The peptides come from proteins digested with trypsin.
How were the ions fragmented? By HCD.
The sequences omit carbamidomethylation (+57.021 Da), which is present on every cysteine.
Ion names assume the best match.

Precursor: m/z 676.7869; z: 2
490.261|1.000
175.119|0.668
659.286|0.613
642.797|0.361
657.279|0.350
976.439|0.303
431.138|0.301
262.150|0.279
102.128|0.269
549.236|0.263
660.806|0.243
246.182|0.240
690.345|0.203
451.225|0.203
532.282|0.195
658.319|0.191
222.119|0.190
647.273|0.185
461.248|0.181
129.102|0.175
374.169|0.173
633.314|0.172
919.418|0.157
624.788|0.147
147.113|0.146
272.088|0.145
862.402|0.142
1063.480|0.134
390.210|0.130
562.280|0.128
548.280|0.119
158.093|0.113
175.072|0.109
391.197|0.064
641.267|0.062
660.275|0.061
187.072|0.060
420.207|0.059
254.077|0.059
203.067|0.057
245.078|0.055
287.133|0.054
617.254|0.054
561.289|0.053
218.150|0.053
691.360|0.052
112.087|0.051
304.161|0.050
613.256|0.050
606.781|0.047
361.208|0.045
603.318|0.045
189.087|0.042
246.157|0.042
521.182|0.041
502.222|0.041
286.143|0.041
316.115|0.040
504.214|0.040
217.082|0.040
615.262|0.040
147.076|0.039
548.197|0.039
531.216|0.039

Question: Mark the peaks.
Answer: {"R-NH3 immonium": 112.09, "y1-NH3": 158.09, "a2": 175.07, "y1": 175.12, "b2": 203.07, "y2": 262.15, "b3-H2O": 272.09, "internal-AGAS": 287.13, "y4": 390.21, "y5": 461.25, "y6": 532.28, "b7": 548.20, "y7": 603.32, "y8": 690.35, "y10": 862.40, "y11": 919.42, "y12": 976.44, "y13": 1063.48}

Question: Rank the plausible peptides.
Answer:
1. DSSSGGGDSAAAGASR [99%]